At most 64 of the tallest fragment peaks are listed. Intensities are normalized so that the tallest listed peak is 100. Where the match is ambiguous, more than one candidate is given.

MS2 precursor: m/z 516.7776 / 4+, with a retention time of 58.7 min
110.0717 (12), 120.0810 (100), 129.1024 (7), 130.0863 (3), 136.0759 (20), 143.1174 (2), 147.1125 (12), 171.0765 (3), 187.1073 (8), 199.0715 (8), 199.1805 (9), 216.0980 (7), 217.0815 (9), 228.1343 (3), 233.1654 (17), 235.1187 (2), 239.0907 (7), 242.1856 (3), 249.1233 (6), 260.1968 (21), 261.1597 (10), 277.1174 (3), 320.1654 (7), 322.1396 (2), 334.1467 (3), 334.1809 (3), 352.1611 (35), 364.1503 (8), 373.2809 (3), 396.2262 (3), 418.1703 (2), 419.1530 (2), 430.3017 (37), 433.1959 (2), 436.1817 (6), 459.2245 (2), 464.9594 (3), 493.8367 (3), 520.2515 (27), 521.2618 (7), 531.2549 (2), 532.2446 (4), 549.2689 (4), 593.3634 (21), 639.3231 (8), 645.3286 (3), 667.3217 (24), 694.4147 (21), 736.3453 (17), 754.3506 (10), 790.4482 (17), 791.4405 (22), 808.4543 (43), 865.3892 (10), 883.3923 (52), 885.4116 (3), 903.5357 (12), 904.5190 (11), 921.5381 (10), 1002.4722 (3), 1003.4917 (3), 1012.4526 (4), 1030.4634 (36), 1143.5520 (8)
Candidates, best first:
1. DVHPAFSEFLINTYGILK, 99%
Elemental formula: C98H146N22O27; Calculated mass: 2063.0728 Da; Precursor mass error: +4.1 ppm; Intensity explained: 88%; Cleavages seen: 14 of 17; Neutral mass: 2063.081 Da; Order taken from the database: D1-H3, P4-A5
Fragment ions:
- imm(H), 110.0717
- imm(F), 120.0810
- y1-H2O, 129.1024
- y1-NH3, 130.0863
- imm(Y), 136.0759
- y1, 147.1125
- a2, 187.1073
- internal SE-H2O, 199.0715
- internal NT, 216.0980
- internal SE, 217.0815
- internal IN, 228.1343
- internal FL-CO, 233.1654
- internal HP, 235.1187
- y2-H2O, 242.1856
- internal EF-CO, 249.1233
- y2, 260.1968
- internal FL, 261.1597
- internal EF, 277.1174
- internal TYG, 322.1396
- b3-H2O, 334.1467
- b3, 352.1611
- internal FSE, 364.1503
- y3, 373.2809
- y4, 430.3017
- b8-H2O++, 433.1959
- internal NTYG, 436.1817
- b5, 520.2515
- y5, 593.3634
- a6, 639.3231
- b6, 667.3217
- y6, 694.4147
- b7-H2O, 736.3453
- b7, 754.3506
- y7-H2O, 790.4482
- y7, 808.4543
- b8-H2O, 865.3892
- b8, 883.3923
- y8-H2O, 903.5357
- y8-NH3, 904.5190
- y8, 921.5381
- a9, 1002.4722
- b9-H2O, 1012.4526
- b9, 1030.4634
- b10, 1143.5520

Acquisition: Sample organism: Homo sapiens. The peptides come from proteins digested with trypsin. Note that fragmentation was by HCD.